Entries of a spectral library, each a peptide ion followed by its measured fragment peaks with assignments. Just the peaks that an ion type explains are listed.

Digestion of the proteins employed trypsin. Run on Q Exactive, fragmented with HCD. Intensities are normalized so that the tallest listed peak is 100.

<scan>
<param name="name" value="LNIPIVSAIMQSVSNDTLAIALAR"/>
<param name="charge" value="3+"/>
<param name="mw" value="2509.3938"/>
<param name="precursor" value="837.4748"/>
<x>1243.698 1144.630 1127.612 1126.615 1057.602 1040.579 943.552 921.571 828.529 808.488 737.456 727.482 650.421 614.398 581.368 551.355 543.361 468.282 460.220 446.206 430.276 423.297 421.246 416.178 397.244 359.240 347.138 341.218 330.165 324.226 317.108 313.222 310.212 286.176 256.165 246.156 228.134 215.139 213.160 211.144 211.107 200.139 197.128 187.144 185.128 183.149 175.119</x>
<rel>24.3 46.6 6.3 1.9 15.2 4.5 10.3 1.7 14.5 4.3 1.3 10.6 12.2 23.4 8.3 5.2 12.5 8.9 1.8 4.2 21.4 1.7 5.0 1.7 4.9 7.4 6.3 14.2 2.8 2.0 2.2 4.5 9.2 1.4 1.7 8.4 100.0 2.6 1.3 14.0 8.6 9.1 1.6 6.2 1.5 13.7 12.0</rel>
<annotation>"y12+" "y11+" "y11-NH3+" "y11-H2O+" "y10+" "y10-NH3+" "y9+" "b9+" "y8+" "b8+" "b7+" "y7+" "b6+" "y6+" "int PIVSAI" "b5+" "y5+" "int PIVSA" "int IMQS" "int MQSV" "y4+" "int IPIV" "b4-NH3+" "int VSND" "int PIVS" "y3+" "int MQS" "b3+" "int DTL" "int IPI" "int SND" "a3+" "int PIV" "int TLA" "int AIA" "y2+" "b2+" "int TL" "int IV" "int IP" "b2-NH3+" "a2+" "int TL-H2O" "int TL-CO" "int AI" "int IP-CO" "y1+"</annotation>
</scan>
Reliability: almost certain